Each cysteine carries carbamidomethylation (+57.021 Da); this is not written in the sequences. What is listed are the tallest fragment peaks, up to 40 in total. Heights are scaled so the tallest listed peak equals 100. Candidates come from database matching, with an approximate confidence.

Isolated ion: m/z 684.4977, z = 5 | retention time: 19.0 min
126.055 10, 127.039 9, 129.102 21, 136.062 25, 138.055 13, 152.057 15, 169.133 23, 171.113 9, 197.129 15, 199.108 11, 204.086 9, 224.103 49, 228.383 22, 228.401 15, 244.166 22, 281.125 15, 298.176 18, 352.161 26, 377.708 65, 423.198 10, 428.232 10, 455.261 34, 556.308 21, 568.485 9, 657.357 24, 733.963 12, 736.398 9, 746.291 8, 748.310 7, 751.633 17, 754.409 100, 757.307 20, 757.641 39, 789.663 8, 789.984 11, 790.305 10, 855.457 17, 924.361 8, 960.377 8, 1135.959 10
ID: S[+79.9663]GPGAAN[+0.9840]GNHDGHDDAKNQENEAPVTPTTPNPK [weak]; else S[+79.9663]GPGAANGNHDGHDDAKNQEN[+0.9840]EAPVTPTTPNPK [very weak]; else S[+79.9663]GPGAANGNHDGHDDAKN[+0.9840]QENEAPVTPTTPNPK [very weak]; else S[+79.9663]GPGAANGNHDGHDDAKNQENEAPVTPTTPNPK picked at isotope +1 [very weak]
Either deamidation, or the instrument picked a heavier isotope.
Precursor neutral mass: 3417.452 Da
Peak identities for the first candidate:
ion	m/z
y1-18	129.102
int(PV-28)	169.133
int(TP-28)	171.113
int(PV)	197.129
int(TP)	199.108
b3-98	224.103
y2	244.166
b4-98	281.125
int(PVT)	298.176
b5-98	352.161
y7^2+	377.708
b6-98	423.198
y8^2+	428.232
y4	455.261
y5	556.308
y6	657.357
y7-18	736.398
y7	754.409
y8	855.457

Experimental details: The study covers Spodoptera frugiperda and Trichoplusia ni. The enzyme used for digestion was trypsin. The instrument used was Orbitrap Exploris 480.